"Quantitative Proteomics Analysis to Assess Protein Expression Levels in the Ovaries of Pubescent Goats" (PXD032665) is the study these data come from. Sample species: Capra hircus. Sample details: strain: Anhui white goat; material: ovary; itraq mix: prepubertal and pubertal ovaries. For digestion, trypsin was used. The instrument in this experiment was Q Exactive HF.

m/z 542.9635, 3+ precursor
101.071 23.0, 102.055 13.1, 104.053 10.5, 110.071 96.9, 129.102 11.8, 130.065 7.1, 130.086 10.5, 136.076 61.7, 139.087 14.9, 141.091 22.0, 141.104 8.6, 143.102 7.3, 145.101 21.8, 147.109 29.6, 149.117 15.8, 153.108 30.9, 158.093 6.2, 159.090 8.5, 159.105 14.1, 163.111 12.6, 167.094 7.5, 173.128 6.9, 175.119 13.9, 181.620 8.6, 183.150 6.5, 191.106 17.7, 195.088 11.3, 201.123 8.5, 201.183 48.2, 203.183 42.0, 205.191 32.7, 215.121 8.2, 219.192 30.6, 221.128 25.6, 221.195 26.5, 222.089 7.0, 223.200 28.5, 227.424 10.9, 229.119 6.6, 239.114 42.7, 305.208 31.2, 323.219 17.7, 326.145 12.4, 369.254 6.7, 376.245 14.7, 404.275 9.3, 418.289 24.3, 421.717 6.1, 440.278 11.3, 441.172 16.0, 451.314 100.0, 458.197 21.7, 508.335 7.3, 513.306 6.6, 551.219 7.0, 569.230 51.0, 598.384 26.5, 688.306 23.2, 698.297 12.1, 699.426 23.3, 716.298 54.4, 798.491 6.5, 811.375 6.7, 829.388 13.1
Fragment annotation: 101.071 -> imm(Q) | 110.071 -> imm(H) | 239.114 -> b2+ | 326.145 -> b3+ | 441.172 -> b4+ | 451.314 -> y1+ | 551.219 -> b5-H2O+ | 569.230 -> b5+ | 598.384 -> y2+ | 688.306 -> a6+ | 699.426 -> y3+ | 716.298 -> b6+ | 811.375 -> b7-H2O+ | 829.388 -> b7+
Proposed sequence: THSDQFLVTFK(itraq8), firm
Modifications: an iTRAQ 8-plex tag on K11 | Formula: C68[13C]7H115N18[15N]O21 | Calculated mass: 1625.8720 Da | Matched intensity: 37% | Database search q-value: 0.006 | Observed mass: 1625.869 Da | Order not fixed by the main ion series: T1-H2